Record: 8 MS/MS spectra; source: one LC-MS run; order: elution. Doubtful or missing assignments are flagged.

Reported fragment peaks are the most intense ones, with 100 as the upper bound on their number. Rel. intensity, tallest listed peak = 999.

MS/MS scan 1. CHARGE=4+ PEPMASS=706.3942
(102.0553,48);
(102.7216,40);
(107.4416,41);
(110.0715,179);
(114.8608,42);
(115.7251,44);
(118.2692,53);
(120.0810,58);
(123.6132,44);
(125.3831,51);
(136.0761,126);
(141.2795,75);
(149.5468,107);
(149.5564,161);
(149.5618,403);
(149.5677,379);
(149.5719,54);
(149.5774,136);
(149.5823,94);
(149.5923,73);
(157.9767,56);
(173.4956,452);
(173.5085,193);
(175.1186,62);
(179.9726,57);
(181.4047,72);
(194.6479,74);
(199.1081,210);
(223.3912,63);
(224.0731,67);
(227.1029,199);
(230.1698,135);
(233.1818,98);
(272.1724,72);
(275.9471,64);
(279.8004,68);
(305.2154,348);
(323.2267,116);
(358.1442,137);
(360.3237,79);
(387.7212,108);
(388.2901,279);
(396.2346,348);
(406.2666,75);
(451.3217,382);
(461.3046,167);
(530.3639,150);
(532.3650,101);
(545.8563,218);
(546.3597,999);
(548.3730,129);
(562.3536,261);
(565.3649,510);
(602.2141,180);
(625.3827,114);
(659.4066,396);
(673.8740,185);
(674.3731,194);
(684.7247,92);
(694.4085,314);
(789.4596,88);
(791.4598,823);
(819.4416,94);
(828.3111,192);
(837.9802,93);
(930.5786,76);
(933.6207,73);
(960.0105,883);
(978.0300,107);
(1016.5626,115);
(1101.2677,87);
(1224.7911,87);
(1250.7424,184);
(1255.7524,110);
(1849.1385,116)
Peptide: K(tmtpro)EPK(tmtpro)PEPMEEDLPENK(tmtpro) (toss-up); or (tmtpro)-KEPK(tmtpro)PEPMEEDLPENK(tmtpro) (long shot)
Positional isomers that this scan does not fully resolve.
Precursor neutral mass: 2821.548 Da
Assigned peaks under the best match: imm E = 102.0553; intact tag = 305.2154; EPM internal = 358.1442; y(4)-NH3(2+) = 387.7212; y(4)(2+) = 396.2346; y(1) = 451.3217; b(4)(2+) = 546.3597; b(2) = 562.3536; y(2) = 565.3649; PMEED internal = 602.2141; b(3) = 659.4066; y(3) = 694.4085; y(4) = 791.4598; b(9)(2+) = 837.9802; b(11)(2+) = 960.0105; b(12)(2+) = 1016.5626

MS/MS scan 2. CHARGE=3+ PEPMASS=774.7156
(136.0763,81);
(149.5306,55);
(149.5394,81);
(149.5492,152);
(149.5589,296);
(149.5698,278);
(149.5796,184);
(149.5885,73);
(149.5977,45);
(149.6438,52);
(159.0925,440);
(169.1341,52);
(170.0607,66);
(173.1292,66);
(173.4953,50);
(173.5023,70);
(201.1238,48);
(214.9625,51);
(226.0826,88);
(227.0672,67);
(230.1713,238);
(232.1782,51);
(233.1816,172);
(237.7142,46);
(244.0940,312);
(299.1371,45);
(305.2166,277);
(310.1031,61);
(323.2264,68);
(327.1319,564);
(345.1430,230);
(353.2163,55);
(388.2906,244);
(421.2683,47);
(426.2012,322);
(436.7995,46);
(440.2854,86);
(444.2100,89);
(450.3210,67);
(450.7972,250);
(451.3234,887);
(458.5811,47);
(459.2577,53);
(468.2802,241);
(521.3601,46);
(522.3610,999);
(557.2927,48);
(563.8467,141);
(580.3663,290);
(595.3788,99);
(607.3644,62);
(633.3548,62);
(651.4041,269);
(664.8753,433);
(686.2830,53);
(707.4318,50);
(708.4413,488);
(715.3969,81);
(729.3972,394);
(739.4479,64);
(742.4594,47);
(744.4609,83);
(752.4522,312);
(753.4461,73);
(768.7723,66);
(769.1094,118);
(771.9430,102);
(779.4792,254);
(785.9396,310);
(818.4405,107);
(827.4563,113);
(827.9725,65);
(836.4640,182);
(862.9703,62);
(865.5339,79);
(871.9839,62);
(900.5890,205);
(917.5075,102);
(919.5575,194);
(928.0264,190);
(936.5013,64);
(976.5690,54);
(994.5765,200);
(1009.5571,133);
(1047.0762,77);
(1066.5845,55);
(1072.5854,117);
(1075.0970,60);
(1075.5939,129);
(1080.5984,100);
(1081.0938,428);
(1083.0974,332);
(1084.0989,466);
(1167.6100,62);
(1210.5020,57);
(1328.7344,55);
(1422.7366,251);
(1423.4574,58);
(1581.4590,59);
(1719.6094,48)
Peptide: DQTVIQNTDGNNNEAWAK(tmtpro) (very likely)
Matched intensity: 32%
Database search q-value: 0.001
Precursor neutral mass: 2321.125 Da
Assigned peaks: imm W = 159.0925; b(2)-H2O = 226.0826; b(2)-NH3 = 227.0672; b(2) = 244.0940; intact tag = 305.2166; b(3)-H2O = 327.1319; b(3) = 345.1430; b(4)-H2O = 426.2012; b(4) = 444.2100; y(1) = 451.3234; y(2) = 522.3610; b(5) = 557.2927; y(3) = 708.4413; y(4) = 779.4792

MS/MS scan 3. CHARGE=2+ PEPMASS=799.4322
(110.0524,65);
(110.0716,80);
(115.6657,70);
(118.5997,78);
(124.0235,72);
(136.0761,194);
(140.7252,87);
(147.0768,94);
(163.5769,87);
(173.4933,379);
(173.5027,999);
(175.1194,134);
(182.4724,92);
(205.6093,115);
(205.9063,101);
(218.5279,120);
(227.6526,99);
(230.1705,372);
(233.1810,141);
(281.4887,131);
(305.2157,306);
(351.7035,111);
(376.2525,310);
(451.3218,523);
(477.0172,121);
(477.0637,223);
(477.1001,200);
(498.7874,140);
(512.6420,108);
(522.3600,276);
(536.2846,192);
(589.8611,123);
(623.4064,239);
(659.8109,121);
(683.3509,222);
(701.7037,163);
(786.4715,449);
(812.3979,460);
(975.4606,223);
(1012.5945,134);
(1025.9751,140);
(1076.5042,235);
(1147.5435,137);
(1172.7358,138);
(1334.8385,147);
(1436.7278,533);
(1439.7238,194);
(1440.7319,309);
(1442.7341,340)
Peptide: (tmtpro)-AC(cam)FEYTAK(tmtpro) (near certain)
Matched intensity: 36%
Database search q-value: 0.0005
Precursor neutral mass: 1596.850 Da
Assigned peaks: imm Y = 136.0761; intact tag = 305.2157; b(1) = 376.2525; y(1) = 451.3218; y(2) = 522.3600; b(2) = 536.2846; y(3) = 623.4064; b(3) = 683.3509; y(4) = 786.4715; b(4) = 812.3979; b(5) = 975.4606; b(6) = 1076.5042; b(7) = 1147.5435

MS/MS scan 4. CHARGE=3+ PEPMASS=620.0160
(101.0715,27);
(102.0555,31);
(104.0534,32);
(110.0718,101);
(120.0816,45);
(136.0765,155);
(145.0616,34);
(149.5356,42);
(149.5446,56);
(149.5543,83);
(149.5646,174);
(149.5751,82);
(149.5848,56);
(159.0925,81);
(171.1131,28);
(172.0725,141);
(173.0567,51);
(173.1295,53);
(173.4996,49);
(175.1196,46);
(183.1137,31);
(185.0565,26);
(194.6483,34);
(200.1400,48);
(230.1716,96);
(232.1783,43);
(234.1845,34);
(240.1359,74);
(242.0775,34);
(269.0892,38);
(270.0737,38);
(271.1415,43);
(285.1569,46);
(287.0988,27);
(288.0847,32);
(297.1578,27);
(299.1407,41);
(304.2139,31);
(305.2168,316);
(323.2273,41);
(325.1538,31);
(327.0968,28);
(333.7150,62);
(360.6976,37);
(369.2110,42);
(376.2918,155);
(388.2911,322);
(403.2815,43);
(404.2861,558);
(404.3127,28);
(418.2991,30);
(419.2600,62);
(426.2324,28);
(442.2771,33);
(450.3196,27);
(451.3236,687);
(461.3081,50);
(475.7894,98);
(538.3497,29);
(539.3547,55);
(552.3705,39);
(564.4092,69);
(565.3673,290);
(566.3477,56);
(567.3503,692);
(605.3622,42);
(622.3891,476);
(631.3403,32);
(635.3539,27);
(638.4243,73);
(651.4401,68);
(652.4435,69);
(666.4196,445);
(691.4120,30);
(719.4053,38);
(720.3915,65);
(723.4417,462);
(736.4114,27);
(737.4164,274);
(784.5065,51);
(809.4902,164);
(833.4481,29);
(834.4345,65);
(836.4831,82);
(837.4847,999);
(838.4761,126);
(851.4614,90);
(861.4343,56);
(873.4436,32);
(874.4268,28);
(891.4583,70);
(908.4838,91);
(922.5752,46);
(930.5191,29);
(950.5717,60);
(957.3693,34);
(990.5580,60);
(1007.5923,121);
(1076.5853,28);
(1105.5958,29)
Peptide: (tmtpro)-VYVGNLGNN(deam)GNK(tmtpro) (near certain)
Matched intensity: 67%
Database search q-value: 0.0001
Precursor neutral mass: 1857.026 Da
Assigned peaks: imm Y = 136.0765; N(deam)G-CO internal = 145.0616; LG internal = 171.1131; GN internal = 172.0725; N(deam)G internal = 173.0567; VGN internal = 271.1415; GNL internal = 285.1569; GNN(deam) internal = 287.0988; intact tag = 305.2168; y(4)-NH3(2+) = 360.6976; y(4)(2+) = 369.2110; a(1) = 376.2918; b(1) = 404.2861; y(5)(2+) = 426.2324; y(1) = 451.3236; a(2) = 539.3547; y(2) = 565.3673; b(2) = 567.3503; y(3)-NH3 = 605.3622; y(3) = 622.3891; a(3) = 638.4243; b(3) = 666.4196; y(4)-H2O = 719.4053; y(4)-NH3 = 720.3915; b(4) = 723.4417; y(4) = 737.4164; a(5) = 809.4902; y(5)-NH3 = 834.4345; b(5) = 837.4847; y(5) = 851.4614; y(6)-NH3 = 891.4583; y(6) = 908.4838; a(6) = 922.5752; b(6) = 950.5717; b(7)-NH3 = 990.5580; b(7) = 1007.5923

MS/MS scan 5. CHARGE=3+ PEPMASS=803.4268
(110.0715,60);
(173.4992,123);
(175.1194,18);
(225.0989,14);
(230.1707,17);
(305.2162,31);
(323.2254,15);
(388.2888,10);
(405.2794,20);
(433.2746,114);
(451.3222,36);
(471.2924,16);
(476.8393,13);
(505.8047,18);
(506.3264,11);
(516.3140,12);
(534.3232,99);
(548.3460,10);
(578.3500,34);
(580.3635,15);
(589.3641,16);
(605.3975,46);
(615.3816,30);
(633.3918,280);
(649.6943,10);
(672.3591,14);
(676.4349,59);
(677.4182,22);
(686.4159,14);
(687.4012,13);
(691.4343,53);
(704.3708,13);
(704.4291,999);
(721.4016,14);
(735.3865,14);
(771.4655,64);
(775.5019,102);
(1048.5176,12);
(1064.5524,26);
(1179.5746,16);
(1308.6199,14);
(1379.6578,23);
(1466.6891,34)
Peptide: (tmtpro)-ATTLLHSAEDQNTYNVAVR isolated at M+1 (very likely)
Matched intensity: 15%
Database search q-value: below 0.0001
Precursor neutral mass: 2407.259 Da (M+1 peak)
Assigned peaks: imm H = 110.0715; y(1) = 175.1194; intact tag = 305.2162; b(6)(2+) = 471.2924; b(7)-H2O(2+) = 505.8047; b(3) = 578.3500; b(10)(2+) = 672.3591; b(4) = 691.4343; y(6)-NH3 = 704.3708; y(6) = 721.4016; y(9) = 1064.5524; y(10) = 1179.5746; y(11) = 1308.6199; y(12) = 1379.6578; y(13) = 1466.6891

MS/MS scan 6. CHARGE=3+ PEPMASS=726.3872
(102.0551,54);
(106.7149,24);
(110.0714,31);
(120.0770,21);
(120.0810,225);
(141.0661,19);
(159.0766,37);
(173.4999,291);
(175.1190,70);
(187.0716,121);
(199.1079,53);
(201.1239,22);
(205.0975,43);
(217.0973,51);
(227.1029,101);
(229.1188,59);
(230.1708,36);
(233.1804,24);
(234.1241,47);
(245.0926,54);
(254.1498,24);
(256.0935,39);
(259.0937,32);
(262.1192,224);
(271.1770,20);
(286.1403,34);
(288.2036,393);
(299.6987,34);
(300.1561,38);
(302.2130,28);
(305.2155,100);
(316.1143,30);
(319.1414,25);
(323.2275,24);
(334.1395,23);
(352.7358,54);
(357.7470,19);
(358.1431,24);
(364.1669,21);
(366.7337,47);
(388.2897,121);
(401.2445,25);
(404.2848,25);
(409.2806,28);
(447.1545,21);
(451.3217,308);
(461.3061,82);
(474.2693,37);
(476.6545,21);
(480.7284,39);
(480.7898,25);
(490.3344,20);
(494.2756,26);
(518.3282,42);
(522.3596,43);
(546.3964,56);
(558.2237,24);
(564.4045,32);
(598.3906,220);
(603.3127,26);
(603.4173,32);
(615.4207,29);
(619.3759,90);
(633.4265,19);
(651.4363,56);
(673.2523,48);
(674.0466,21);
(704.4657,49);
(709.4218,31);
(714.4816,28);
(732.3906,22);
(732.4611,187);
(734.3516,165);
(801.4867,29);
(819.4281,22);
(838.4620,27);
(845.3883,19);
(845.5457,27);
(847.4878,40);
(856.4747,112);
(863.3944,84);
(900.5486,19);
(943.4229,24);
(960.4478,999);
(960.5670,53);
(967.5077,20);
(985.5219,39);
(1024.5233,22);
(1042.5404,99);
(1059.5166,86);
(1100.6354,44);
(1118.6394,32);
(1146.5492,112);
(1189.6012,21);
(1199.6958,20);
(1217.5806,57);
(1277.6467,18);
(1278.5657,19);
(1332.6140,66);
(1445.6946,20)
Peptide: LK(tmtpro)GEIDASVPEMEADLR (near certain)
Matched intensity: 55%
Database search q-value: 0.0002
Precursor neutral mass: 2176.140 Da
Assigned peaks: imm E = 102.0551; AS-H2O internal = 141.0661; AS internal = 159.0766; y(1) = 175.1190; GE internal = 187.0716; PE-CO internal = 199.1079; ID-CO internal = 201.1239; PE internal = 227.1029; ID internal = 229.1188; y(2)-NH3 = 271.1770; y(2) = 288.2036; GEI internal = 300.1561; b(3)(2+) = 302.2130; intact tag = 305.2155; EAD internal = 316.1143; PEM internal = 358.1431; b(4)(2+) = 366.7337; MEAD internal = 447.1545; y(4) = 474.2693; y(8)(2+) = 480.7284; b(6)(2+) = 480.7898; K(tmtpro)G internal = 490.3344; b(2) = 546.3964; PEMEA internal = 558.2237; y(5) = 603.3127; b(3) = 603.4173; K(tmtpro)GE internal = 619.3759; PEMEAD internal = 673.2523; a(4) = 704.4657; b(4) = 732.4611; y(6) = 734.3516; y(7)-H2O = 845.3883; b(5) = 845.5457; y(7) = 863.3944; y(8)-NH3 = 943.4229; y(8) = 960.4478; b(6) = 960.5670; y(9) = 1059.5166; b(8)-H2O = 1100.6354; b(8) = 1118.6394; y(10) = 1146.5492; b(9)-H2O = 1199.6958; y(11) = 1217.5806; y(12) = 1332.6140; y(13) = 1445.6946

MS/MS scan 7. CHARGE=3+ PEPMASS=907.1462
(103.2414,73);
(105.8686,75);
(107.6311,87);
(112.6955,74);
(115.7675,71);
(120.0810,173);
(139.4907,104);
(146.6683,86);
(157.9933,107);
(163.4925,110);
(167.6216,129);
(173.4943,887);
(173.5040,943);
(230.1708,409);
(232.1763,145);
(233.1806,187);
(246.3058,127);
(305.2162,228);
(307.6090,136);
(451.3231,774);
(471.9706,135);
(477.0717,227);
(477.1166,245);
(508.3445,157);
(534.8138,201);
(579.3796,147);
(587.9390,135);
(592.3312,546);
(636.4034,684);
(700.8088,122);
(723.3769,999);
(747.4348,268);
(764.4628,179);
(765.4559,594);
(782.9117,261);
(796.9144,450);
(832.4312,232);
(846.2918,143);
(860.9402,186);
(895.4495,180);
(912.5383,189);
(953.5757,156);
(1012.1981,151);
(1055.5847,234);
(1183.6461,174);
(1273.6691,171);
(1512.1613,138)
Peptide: (tmtpro)-K(tmtpro)SEDDFDFAGSFQGQK(tmtpro) isolated at M+1 (near certain)
Matched intensity: 46%
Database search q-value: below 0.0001
Precursor neutral mass: 2718.417 Da (M+1 peak)
Assigned peaks: imm F = 120.0810; intact tag = 305.2162; y(1) = 451.3231; b(4)(2+) = 534.8138; y(2) = 579.3796; b(5)(2+) = 592.3312; y(3) = 636.4034; b(7)(2+) = 723.3769; y(4)-NH3 = 747.4348; y(4) = 764.4628; b(8)(2+) = 796.9144; b(9)(2+) = 832.4312; b(10)(2+) = 860.9402; b(11)-H2O(2+) = 895.4495; y(7) = 1055.5847; b(5) = 1183.6461

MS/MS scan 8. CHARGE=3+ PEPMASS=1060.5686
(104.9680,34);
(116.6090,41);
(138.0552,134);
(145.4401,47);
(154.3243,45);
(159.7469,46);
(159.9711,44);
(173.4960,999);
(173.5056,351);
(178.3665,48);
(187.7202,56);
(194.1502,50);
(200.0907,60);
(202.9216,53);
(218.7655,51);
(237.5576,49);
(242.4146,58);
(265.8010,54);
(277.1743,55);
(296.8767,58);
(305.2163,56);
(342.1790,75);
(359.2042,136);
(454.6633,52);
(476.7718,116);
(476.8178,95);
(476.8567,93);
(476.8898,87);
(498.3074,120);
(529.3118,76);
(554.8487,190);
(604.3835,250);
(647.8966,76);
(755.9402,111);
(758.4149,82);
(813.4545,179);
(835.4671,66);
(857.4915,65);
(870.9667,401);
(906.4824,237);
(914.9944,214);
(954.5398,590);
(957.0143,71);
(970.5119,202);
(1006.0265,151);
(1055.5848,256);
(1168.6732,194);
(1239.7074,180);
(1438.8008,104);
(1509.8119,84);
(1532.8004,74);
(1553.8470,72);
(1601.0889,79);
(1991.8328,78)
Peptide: (tmtpro)-K(tmtpro)EELVSSEDDAQALTPVTQGLPSR isolated at M+1 (very likely)
Matched intensity: 52%
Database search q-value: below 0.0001
Precursor neutral mass: 3178.684 Da (M+1 peak)
Assigned peaks: intact tag = 305.2163; y(3)-NH3 = 342.1790; y(3) = 359.2042; b(3)(2+) = 498.3074; y(5) = 529.3118; b(4)(2+) = 554.8487; b(5)(2+) = 604.3835; b(6)(2+) = 647.8966; b(8)(2+) = 755.9402; y(7) = 758.4149; b(9)(2+) = 813.4545; y(8) = 857.4915; b(10)(2+) = 870.9667; b(11)(2+) = 906.4824; y(9) = 954.5398; b(12)(2+) = 970.5119; b(13)(2+) = 1006.0265; y(10) = 1055.5848; y(11) = 1168.6732; y(12) = 1239.7074; y(14) = 1438.8008; y(15) = 1553.8470

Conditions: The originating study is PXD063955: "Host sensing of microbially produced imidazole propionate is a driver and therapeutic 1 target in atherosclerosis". Sample: Mus musculus. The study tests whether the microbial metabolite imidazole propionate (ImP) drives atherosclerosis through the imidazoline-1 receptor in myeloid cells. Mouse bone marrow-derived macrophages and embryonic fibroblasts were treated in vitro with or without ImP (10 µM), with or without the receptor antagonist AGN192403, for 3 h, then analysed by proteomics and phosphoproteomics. The digest was prepared with trypsin. For these measurements the instrument was Orbitrap Fusion and fragmentation was done by HCD.